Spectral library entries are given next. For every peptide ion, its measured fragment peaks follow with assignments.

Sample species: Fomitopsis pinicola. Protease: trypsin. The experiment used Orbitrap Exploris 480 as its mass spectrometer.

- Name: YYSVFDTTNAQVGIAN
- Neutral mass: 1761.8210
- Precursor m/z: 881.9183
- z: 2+
120.081;12 <imm F>
133.061;73 <y1+>
136.076;59 <imm Y>
143.118;21 <int. GI-CO>
171.113;25 <int. GI>
187.071;49 <y2-NH3+>
187.107;7 <int. SV>
200.102;6 <int. AQ>
204.098;91 <y2+>
226.545;100
226.575;11
230.078;7
242.151;18 <int. GIA>
270.182;9 <int. VGI>
285.156;6 <int. QVG>
299.138;49 <a2+>
327.132;29 <b2+>
396.153;29 <b3-H2O+>
414.165;21 <b3+>
473.274;11 <y5+>
495.226;17 <b4-H2O+>
503.207;7
579.255;6
581.756;6
582.264;11
650.282;13
775.328;7 <b6+>
778.336;9
836.383;11
858.371;6 <b7-H2O+>
877.388;7
959.426;6 <b8-H2O+>
1063.472;7 <a9+>
1091.470;6 <b9+>
1092.469;8 <b9+ iso1>
1162.510;10 <b10+>
1163.499;7
1273.541;7 <b11-NH3+>
1290.553;9 <b11+>
1429.650;7 <b13-NH3+>
Match probability: 0.99